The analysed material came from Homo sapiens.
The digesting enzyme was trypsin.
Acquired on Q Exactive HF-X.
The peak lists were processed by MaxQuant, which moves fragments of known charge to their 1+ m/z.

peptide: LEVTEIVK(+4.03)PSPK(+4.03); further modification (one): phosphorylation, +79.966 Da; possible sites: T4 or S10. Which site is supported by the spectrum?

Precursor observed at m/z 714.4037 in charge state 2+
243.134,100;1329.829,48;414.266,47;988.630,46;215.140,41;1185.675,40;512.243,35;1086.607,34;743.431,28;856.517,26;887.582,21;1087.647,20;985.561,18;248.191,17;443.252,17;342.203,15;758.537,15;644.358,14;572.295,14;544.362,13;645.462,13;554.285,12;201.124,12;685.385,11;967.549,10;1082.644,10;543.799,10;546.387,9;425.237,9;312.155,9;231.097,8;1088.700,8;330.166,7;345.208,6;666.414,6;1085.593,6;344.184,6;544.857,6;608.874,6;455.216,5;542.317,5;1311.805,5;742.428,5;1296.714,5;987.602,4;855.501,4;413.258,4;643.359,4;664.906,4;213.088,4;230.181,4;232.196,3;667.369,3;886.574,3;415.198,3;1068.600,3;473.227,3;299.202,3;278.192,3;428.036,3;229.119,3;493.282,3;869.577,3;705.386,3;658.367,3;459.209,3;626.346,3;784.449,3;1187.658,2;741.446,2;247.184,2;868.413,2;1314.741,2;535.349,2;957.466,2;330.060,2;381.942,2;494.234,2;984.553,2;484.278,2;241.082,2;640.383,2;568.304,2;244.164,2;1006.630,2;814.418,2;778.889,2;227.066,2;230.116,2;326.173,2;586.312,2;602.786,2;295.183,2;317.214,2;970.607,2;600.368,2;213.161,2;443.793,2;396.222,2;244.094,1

The site of modification is S10; the peptide is LEVTEIVK(+4.03)PS(+79.97)PK(+4.03). S10, not T4, is consistent with y4 at 512.243, y6 at 743.431 and y7 at 856.517.

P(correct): 99%
Fragment matches: internal-VT = 201.124 | internal-TE-H2O = 213.088 | internal-IV = 213.161 | a2 = 215.140 | internal-EV = 229.119 | y2-H2O = 230.181 | internal-TE = 231.097 | internal-VK(+4.03) = 232.196 | b2 = 243.134 | y2 = 248.191 | internal-EVT-H2O = 312.155 | y3-H3PO4 = 317.214 | internal-TEI-H2O = 326.173 | internal-EVT = 330.166 | b3 = 342.203 | internal-TEI = 344.184 | y4-H3PO4 = 414.266 | b4-H2O = 425.237 | b4 = 443.252 | internal-EVTE = 459.209 | y8-H2O²⁺ = 484.278 | y8²⁺ = 493.282 | y4-H2O = 494.234 | y4 = 512.243 | y5-H3PO4 = 546.387 | b5-H2O = 554.285 | b5 = 572.295 | y11-H3PO4²⁺ = 608.874 | y5 = 644.358 | b6-H2O = 667.369 | y6 = 743.431 | y7-H3PO4 = 758.537 | b7 = 784.449 | y7 = 856.517 | y8-H3PO4 = 887.582 | y8-H2O = 967.549 | y8 = 985.561 | y9-H3PO4 = 988.630 | y9-H2O = 1068.600 | b10-H3PO4 = 1082.644 | y9 = 1086.607 | y10 = 1185.675 | y11-H2O = 1296.714